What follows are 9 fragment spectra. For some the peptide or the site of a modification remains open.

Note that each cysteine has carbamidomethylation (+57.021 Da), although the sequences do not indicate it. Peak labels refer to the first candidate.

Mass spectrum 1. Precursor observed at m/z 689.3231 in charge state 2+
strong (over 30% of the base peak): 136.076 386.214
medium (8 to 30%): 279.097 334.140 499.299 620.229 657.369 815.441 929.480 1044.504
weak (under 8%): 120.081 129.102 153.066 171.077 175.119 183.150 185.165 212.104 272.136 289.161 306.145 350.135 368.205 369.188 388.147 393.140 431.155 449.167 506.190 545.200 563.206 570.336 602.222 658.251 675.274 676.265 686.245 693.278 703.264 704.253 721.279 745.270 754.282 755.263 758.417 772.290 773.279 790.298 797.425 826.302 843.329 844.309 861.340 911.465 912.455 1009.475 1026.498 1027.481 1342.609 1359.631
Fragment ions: {"175.119": "y1 +R", "289.161": "y2 +N", "386.214": "y3 +P", "499.299": "y4 +I", "570.336": "y5 +A", "657.369": "y6 +S", "758.417": "y7 +T", "815.441": "y8 +G", "929.480": "y9 +N", "1044.504": "y10 +D", "171.077": "b2 +[Formyl]-AA", "334.140": "b3 +Y", "449.167": "b4 +D", "563.206": "b5 +N", "620.229": "b6 +G", "721.279": "b7 +T", "272.136": "y2-NH3", "368.205": "y3-H2O", "369.188": "y3-NH3", "797.425": "y8-H2O", "911.465": "y9-H2O", "912.455": "y9-NH3", "1026.498": "y10-H2O", "1027.481": "y10-NH3", "153.066": "b2-H2O", "431.155": "b4-H2O", "545.200": "b5-H2O", "602.222": "b6-H2O", "703.264": "b7-H2O", "704.253": "b7-NH3", "790.298": "b8-H2O", "861.340": "b9-H2O", "306.145": "a3", "212.104": "internal PN", "279.097": "internal YD", "350.135": "internal AYD", "388.147": "internal DNGT", "393.140": "internal YDN", "136.076": "Y immonium"}
Suggested sequence: [Formyl]-AAYDNGTSAIPNR (90%)
PTMs: formylation on the N-terminus
Elemental formula: C57H88N18O22
Monoisotopic mass: 1376.6321 Da
Order not fixed by the main ion series: A1-A2

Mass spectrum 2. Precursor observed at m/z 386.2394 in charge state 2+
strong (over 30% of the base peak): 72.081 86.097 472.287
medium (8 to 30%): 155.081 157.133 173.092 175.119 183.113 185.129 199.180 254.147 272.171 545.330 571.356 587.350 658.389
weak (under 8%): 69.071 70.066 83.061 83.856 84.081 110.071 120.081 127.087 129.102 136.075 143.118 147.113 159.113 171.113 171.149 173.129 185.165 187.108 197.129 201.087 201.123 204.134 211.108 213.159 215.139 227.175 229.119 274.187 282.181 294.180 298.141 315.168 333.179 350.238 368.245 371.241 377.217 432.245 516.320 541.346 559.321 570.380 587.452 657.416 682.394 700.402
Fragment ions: {"175.119": "y1 +R", "516.320": "y4 +S[Formyl]IL", "587.350": "y5 +A", "294.180": "y5(2+)", "658.389": "y6 +A", "185.129": "b2 +IA", "157.133": "a2", "86.097": "L/I immonium"}
Suggested sequence: IAAS[Formyl]ILR (40%) / IAAS[Formyl]LLR (40%) / LVSPSLR (5%)

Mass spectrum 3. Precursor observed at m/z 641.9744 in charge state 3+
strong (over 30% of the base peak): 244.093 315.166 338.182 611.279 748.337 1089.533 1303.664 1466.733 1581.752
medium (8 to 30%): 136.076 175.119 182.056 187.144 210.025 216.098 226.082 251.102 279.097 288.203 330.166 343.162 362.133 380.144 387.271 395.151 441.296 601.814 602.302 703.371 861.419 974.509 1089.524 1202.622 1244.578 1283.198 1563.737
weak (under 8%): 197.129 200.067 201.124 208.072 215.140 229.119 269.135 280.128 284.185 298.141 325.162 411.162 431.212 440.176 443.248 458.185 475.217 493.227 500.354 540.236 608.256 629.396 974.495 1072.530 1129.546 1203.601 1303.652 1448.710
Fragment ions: {"175.119": "y1 +R", "338.182": "y2 +Y", "540.236": "y4 +SD", "611.279": "y5 +A", "748.337": "y6 +H", "861.419": "y7 +L", "431.212": "y7(2+)", "974.509": "y8 +L", "1089.533": "y9 +D", "1202.622": "y10 +I", "601.814": "y10(2+)", "1303.664": "y11 +T", "1466.733": "y12 +Y", "1581.752": "y13 +D", "244.093": "b2 +[Formyl]-TN", "343.162": "b3 +V", "458.185": "b4 +D", "1448.710": "y12-H2O", "1563.737": "y13-H2O", "226.082": "b2-H2O", "440.176": "b4-H2O", "216.098": "a2", "315.166": "a3", "187.144": "internal TI-CO", "197.129": "internal TI-H2O", "201.124": "internal ID-CO", "215.140": "internal TI", "229.119": "internal ID", "251.102": "internal DY-CO", "279.097": "internal DY", "330.166": "internal TID", "362.133": "internal DYT-H2O", "380.144": "internal DYT", "411.162": "internal HASD", "443.248": "internal TIDL", "493.227": "internal DYTI", "136.076": "Y immonium"}
Suggested sequence: [Formyl]-TNVDYTIDLLHASDYR (85%) / T[Formyl]NVDYTIDLLHASDYR (5%)
The fragments leave the site open.
PTMs: formylation on the N-terminus
Elemental formula: C84H126N22O30
Monoisotopic mass: 1922.9010 Da
Order not fixed by the main ion series: T1-N2, S13-D14

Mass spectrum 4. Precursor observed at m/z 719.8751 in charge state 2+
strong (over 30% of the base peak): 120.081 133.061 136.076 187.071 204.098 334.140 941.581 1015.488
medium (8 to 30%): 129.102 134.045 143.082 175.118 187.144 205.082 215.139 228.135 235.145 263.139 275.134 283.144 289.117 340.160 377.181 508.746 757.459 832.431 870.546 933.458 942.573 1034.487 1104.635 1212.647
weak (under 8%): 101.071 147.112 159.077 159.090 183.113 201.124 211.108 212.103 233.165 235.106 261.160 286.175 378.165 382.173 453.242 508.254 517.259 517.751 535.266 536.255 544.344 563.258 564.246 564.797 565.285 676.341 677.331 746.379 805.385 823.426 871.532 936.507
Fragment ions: {"147.112": "y1 +K", "544.344": "y5", "757.459": "y7 +NV", "870.546": "y8 +L", "941.581": "y9 +A", "1104.635": "y10 +Y", "187.071": "b2 +DA", "334.140": "b3 +F", "129.102": "y1-H2O", "159.077": "a2", "382.173": "internal AFY", "120.081": "F immonium", "136.076": "Y immonium"}
Suggested sequence: DAFYALNVNGILK as its M+1 isotope (90%)
PTMs: none
Elemental formula: C67H104N16O19
Monoisotopic mass: 1436.7664 Da
Order not fixed by the main ion series: D1-A2, N7-V8, N9-L12

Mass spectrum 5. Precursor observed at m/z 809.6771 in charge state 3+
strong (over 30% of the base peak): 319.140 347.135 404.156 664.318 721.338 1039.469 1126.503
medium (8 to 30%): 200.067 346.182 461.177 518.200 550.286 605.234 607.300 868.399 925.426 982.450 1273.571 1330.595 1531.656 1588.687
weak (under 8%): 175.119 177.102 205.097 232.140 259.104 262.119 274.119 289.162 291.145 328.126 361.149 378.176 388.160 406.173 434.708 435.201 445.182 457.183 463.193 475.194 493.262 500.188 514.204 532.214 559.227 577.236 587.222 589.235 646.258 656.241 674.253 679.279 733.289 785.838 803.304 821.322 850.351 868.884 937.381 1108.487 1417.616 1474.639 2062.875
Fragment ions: {"175.119": "y1 +R", "232.140": "y2 +G", "289.162": "y3 +G", "346.182": "y4 +G", "607.300": "y7 +GGF", "664.318": "y8 +G", "721.338": "y9 +G", "868.399": "y10 +F", "434.708": "y10(2+)", "925.426": "y11 +G", "982.450": "y12 +G", "1039.469": "y13 +G", "1126.503": "y14 +S", "1273.571": "y15 +F", "1330.595": "y16 +G", "1417.616": "y17 +S", "1474.639": "y18 +G", "1531.656": "y19 +G", "1588.687": "y20 +G", "200.067": "b3 +[Formyl]-GGG", "347.135": "b4 +F", "404.156": "b5 +G", "461.177": "b6 +G", "518.200": "b7 +G", "605.234": "b8 +S", "1108.487": "y14-H2O", "785.838": "y20-H2O(2+)", "2062.875": "y26-H2O", "500.188": "b7-H2O", "587.222": "b8-H2O", "674.253": "b9-H2O", "821.322": "b10-H2O", "319.140": "a4", "577.236": "a8", "177.102": "internal GF-CO", "205.097": "internal GF", "259.104": "internal GGGS", "262.119": "internal GGF"}
Suggested sequence: [Formyl]-GGGFGGGSSFGGGSGFSGGGFGGGGFGGGR (90%)
PTMs: formylation on the N-terminus
Elemental formula: C104H139N33O36
Monoisotopic mass: 2426.0060 Da
Order not fixed by the main ion series: G1-G3, S9-F10, G24-F26

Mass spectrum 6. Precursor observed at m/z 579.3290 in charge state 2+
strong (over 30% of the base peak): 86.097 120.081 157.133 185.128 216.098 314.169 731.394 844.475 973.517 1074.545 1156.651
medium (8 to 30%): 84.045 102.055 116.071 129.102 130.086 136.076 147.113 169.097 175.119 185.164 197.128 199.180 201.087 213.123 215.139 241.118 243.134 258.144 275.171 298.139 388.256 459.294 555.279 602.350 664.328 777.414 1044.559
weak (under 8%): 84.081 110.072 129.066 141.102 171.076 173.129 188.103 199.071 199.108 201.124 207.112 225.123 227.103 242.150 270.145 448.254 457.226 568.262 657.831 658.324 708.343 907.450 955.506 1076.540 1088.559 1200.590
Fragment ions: {"147.113": "y1 +K", "275.171": "y2 +Q", "388.256": "y3 +L", "459.294": "y4 +A", "602.350": "y5 +E[Methyl]", "731.394": "y6 +E", "844.475": "y7 +L", "973.517": "y8 +E", "1044.559": "y9 +A", "185.128": "b2 +LA", "314.169": "b3 +E", "129.102": "y1-H2O", "130.086": "y1-NH3", "258.144": "y2-NH3", "955.506": "y8-H2O", "157.133": "a2", "201.087": "internal AE", "215.139": "internal EL-CO", "225.123": "internal EL-H2O", "242.150": "internal LQ", "243.134": "internal EL", "457.226": "internal LEE[Methyl]A", "84.045": "E-H2O immonium", "84.081": "K-NH3 immonium", "86.097": "L/I immonium", "102.055": "E immonium"}
Suggested sequence: LAELEE[Methyl]ALQK (90%)
PTMs: methylation on E6
Elemental formula: C51H88N12O18
Monoisotopic mass: 1156.6340 Da
Order not fixed by the main ion series: none

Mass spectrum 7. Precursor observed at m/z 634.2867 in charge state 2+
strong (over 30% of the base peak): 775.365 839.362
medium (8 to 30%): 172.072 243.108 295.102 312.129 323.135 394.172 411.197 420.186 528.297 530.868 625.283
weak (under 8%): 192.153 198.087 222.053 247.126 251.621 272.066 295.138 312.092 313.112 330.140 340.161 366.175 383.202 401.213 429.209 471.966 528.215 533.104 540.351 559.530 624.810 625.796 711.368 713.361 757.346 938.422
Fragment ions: {"839.362": "y7", "420.186": "y7(2+)", "172.072": "b2 +GN", "243.108": "b3 +A", "330.140": "b4 +S", "429.209": "b5 +V", "312.129": "b4-H2O", "313.112": "b4-NH3", "411.197": "b5-H2O", "401.213": "a5", "625.283": "precursor-H2O(2+)"}
Suggested sequence: GNASVPAM[Dioxidation]EMTK (35%)

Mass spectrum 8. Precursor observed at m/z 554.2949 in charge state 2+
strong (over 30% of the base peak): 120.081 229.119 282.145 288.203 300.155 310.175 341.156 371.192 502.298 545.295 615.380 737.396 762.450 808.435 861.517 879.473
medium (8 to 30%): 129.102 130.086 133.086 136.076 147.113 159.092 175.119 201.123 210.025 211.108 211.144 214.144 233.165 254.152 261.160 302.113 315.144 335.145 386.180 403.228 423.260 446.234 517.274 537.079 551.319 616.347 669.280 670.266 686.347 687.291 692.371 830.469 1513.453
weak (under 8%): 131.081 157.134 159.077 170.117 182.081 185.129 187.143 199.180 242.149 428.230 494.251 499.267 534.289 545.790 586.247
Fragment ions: {"147.113": "y1 +K", "310.175": "y2 +Y", "423.260": "y3 +L", "551.319": "y4 +Q", "737.396": "y5 +W", "808.435": "y6 +A", "879.473": "y7 +A", "229.119": "b2 +[Formyl]-LS", "300.155": "b3 +A", "371.192": "b4 +A", "129.102": "y1-H2O", "130.086": "y1-NH3", "534.289": "y4-NH3", "211.108": "b2-H2O", "282.145": "b3-H2O", "201.123": "a2", "545.295": "precursor-H2O(2+)", "131.081": "internal SA-CO", "159.077": "internal SA", "242.149": "internal QL", "315.144": "internal WQ", "386.180": "internal AWQ", "428.230": "internal WQL", "499.267": "internal AWQL", "136.076": "Y immonium", "159.092": "W immonium"}
Suggested sequence: [Formyl]-LSAAWQLYK (85%)
PTMs: formylation on the N-terminus
Elemental formula: C53H78N12O14
Monoisotopic mass: 1106.5760 Da
Order not fixed by the main ion series: L1-S2

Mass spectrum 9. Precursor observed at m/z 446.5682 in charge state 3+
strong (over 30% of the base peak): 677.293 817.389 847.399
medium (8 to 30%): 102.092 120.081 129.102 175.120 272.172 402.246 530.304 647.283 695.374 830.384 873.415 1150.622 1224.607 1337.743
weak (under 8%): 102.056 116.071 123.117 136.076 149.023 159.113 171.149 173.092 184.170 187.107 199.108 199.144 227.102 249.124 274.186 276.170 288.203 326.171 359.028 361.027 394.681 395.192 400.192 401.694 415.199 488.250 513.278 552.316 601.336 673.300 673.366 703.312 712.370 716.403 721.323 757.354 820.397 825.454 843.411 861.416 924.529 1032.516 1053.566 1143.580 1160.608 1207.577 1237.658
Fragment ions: {"175.120": "y1 +R", "288.203": "y2 +L", "402.246": "y3 +N", "530.304": "y4 +Q", "673.366": "y5 +E[Methyl]", "820.397": "y6 +M[Oxidation]", "1224.607": "y9 +KFE", "513.278": "y4-NH3", "401.694": "y6-H2O(2+)", "1032.516": "y8-CH4SO", "1160.608": "y9-CH4SO", "1207.577": "y9-NH3", "601.336": "b5-CH4SO", "102.056": "E immonium", "120.081": "F immonium"}
Suggested sequence: IKFEM[Oxidation]E[Methyl]QNLR (40%)

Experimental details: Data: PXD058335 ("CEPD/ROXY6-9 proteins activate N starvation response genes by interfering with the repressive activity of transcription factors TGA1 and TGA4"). The specimen is from Arabidopsis thaliana. Enzyme: trypsin. The measurements were made on Q Exactive HF. The peak lists were processed by MaxQuant, which moves fragments of known charge to their 1+ m/z.